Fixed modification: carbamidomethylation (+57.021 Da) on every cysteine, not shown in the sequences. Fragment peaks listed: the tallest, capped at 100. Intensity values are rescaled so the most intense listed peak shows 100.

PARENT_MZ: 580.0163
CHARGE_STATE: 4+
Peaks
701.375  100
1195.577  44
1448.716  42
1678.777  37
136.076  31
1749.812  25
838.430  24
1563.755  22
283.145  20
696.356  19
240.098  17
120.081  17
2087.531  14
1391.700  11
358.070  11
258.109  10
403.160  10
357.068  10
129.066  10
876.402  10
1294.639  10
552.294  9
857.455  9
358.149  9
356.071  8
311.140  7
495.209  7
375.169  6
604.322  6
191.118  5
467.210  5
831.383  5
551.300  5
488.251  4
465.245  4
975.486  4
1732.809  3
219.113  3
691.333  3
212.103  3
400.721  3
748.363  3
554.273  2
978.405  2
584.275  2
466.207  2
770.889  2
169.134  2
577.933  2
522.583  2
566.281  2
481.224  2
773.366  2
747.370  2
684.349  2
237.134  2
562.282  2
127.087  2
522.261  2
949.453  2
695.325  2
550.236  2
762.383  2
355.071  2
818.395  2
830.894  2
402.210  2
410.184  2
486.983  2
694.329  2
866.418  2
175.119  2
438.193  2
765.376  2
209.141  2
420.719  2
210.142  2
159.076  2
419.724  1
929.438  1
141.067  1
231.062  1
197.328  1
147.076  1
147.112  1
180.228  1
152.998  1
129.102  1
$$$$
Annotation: F immonium = 120.081, Y immonium = 136.076, y1 = 175.119, int. FA-CO = 191.118, int. PN = 212.103, int. FA = 219.113, int. DD = 231.062, b2-H2O = 240.098, b2 = 258.109, int. YF-CO = 283.145, int. YF = 311.140, int. GYH = 358.149, b3-H2O = 403.160, y7++ = 419.724, int. YHH = 438.193, y8++ = 488.251, int. GYHH = 495.209, b4-H2O = 550.236, int. PVGYH = 554.273, y5 = 604.322, y6-NH3 = 684.349, int. PVGYHH = 691.333, y12++ = 696.356, y6 = 701.375, y14-H2O++ = 773.366, y15-H2O++ = 830.894, y15-NH3++ = 831.383, y7 = 838.430, y16-H2O++ = 866.418, y8 = 975.486, y10 = 1195.577, y11 = 1294.639, y12 = 1391.700, y13 = 1448.716, y14 = 1563.755, y15 = 1678.777, y16-NH3 = 1732.809, y16 = 1749.812
Sequence: EQYFADDGPVGYHHPPNFAR (99%)
PTMs: none | Molecular formula: C106H141N29O31 | Calculated mass: 2316.0348 Da | Mass error: +0.5 ppm | Intensity explained: 75% | Cleavages seen: 13 of 19 | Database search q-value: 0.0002 | Protein: BAG domain-containing protein Samui isoform X1 (LOC113494748, A0A7E5VL35) | Species: Trichoplusia ni | Precursor neutral mass: 2316.036 Da

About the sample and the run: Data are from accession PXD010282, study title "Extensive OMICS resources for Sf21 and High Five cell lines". Species listed for the study: Spodoptera frugiperda and Trichoplusia ni. The sample: strain: High Five; material: cells; extract: tryptic peptides, high pH reversed-phase prefractionated; method: MaxQuant Andromeda peak list, HCD FTMS. Proteins were digested with trypsin. Fragment m/z values are singly charged equivalents where a charge could be assigned, and as recorded otherwise.